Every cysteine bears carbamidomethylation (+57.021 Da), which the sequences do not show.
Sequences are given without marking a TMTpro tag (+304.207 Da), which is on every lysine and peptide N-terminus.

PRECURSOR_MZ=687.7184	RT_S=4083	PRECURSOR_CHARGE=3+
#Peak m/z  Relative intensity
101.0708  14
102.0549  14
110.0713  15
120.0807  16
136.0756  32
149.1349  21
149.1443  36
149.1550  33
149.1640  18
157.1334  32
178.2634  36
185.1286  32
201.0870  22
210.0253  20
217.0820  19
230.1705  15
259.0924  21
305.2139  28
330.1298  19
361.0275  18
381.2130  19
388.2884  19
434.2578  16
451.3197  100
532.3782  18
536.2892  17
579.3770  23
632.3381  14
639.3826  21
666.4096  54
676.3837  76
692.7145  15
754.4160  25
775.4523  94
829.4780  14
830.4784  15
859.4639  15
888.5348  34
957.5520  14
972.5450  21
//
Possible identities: {"ELEVLSEQYSQK": "confident, 99%"}
Chemical formula: C79[13C]14H151N17[15N]4O30
Theoretical neutral mass: 2060.1287 Da
Error: +2.3 ppm
Share of listed intensity explained: 50%
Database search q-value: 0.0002
Protein's organism: Mus musculus
What each peak is:
m/z 101.0708: imm(Q)
m/z 102.0549: imm(E)
m/z 136.0756: imm(Y)
m/z 217.0820: SE internal
m/z 305.2139: cleaved tag
m/z 434.2578: b1
m/z 451.3197: y1
m/z 579.3770: y2
m/z 666.4096: y3
m/z 676.3837: b3
m/z 775.4523: b4
m/z 829.4780: y4
m/z 830.4784: y4 13C
m/z 888.5348: b5
m/z 957.5520: b6-H2O

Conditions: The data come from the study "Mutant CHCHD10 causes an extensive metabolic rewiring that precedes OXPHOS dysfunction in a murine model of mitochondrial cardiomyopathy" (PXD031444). Organism: Mus musculus. Sample conditions: material: heart. The enzyme used for digestion was trypsin. Tandem mass spectra were obtained on Orbitrap Fusion Lumos by means of HCD fragmentation.